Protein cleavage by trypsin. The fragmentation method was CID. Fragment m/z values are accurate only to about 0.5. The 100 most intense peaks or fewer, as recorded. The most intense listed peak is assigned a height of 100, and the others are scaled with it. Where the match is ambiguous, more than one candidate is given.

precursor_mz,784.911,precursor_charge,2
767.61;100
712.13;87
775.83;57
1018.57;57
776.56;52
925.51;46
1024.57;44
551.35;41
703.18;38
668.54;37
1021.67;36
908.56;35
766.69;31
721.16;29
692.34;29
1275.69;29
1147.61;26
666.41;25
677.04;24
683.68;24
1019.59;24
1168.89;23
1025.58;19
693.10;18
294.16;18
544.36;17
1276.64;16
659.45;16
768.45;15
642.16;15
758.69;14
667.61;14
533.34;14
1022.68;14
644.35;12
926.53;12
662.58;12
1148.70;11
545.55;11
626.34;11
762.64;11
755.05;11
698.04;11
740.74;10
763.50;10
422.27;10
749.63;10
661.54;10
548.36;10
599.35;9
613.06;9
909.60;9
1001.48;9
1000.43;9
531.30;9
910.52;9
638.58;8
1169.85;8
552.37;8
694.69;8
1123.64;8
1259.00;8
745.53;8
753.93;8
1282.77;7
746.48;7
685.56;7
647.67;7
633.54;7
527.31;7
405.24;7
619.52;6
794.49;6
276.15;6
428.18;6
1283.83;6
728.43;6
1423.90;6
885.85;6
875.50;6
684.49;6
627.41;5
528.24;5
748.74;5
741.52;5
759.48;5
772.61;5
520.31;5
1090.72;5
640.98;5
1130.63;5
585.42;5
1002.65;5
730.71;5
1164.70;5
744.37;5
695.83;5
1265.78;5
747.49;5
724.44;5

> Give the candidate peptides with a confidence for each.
{"ANTNFLNKDEKFK": "very strong"}

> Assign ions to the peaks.
276.15 -> y2-18, 294.16 -> y2, 405.24 -> y3-17, 422.27 -> y3, 520.31 -> a5, 531.30 -> b5-17, 533.34 -> y4-18, 548.36 -> b5, 551.35 -> y4, 552.37 -> y4 iso1, 638.58 -> b11^2+, 642.16 -> y10^2+, 644.35 -> b6-17, 661.54 -> b6, 666.41 -> y5, 667.61 -> y5 iso1, 692.34 -> y11^2+, 712.13 -> b12^2+, 749.63 -> y12^2+, 775.83 -> precursor-18^2+, 794.49 -> y6, 875.50 -> a8, 908.56 -> y7, 909.60 -> y7 iso1, 1001.48 -> b9-17, 1002.65 -> b9-17 iso1, 1018.57 -> b9, 1019.59 -> b9 iso1, 1021.67 -> y8, 1022.68 -> y8 iso1, 1130.63 -> b10-17, 1147.61 -> b10, 1148.70 -> b10 iso1, 1265.78 -> y10-17, 1275.69 -> b11, 1276.64 -> b11 iso1, 1282.77 -> y10, 1283.83 -> y10 iso1

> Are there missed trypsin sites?
No cut occurred after K8 and K11, so the count is 2.

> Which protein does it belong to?
Adenosine 5'-phosphosulfate reductase 1 (cysH, P94498), residues 152 to 164.

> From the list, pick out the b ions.
b5, b6, b9, b10, b11 and b12.